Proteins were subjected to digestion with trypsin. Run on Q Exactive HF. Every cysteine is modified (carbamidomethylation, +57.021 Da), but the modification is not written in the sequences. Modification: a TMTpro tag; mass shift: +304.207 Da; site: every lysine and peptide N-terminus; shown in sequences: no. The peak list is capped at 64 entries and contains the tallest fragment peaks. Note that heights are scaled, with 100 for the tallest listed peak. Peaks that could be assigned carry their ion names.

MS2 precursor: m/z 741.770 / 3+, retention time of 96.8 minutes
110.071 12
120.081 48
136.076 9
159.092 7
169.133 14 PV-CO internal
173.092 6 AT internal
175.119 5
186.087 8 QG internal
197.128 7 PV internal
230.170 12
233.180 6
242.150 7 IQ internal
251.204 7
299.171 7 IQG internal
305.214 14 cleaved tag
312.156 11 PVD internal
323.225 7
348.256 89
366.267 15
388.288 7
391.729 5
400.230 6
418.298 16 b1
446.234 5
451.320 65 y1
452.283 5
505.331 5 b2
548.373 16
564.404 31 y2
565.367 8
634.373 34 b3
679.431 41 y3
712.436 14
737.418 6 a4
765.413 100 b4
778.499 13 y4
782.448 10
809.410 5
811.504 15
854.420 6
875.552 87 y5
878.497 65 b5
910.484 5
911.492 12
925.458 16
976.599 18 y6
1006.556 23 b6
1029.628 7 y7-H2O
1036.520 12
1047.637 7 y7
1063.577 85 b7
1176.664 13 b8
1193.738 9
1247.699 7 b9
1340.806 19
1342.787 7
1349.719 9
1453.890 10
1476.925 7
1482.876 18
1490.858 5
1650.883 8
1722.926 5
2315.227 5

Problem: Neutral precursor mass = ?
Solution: Mass (neutral) 2222.288 Da, computed as (m/z − 1.00728) × 3.

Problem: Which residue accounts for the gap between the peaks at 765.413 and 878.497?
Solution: The distance between the peaks is 113.084, which fits the residue mass of leucine or isoleucine (L/I), 113.084.

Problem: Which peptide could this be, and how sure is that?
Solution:
1. ISEMIQGLATPVDLK [99%]

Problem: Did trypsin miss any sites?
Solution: Zero.

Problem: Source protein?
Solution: Integrator complex subunit 7 (Ints7, A0ABK0LTG8), residues 188 to 202.

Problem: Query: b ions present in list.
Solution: b1, b2, b3, b4, b5, b6, b7, b8 and b9.

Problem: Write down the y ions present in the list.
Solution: y1, y2, y3, y4, y5, y6 and y7.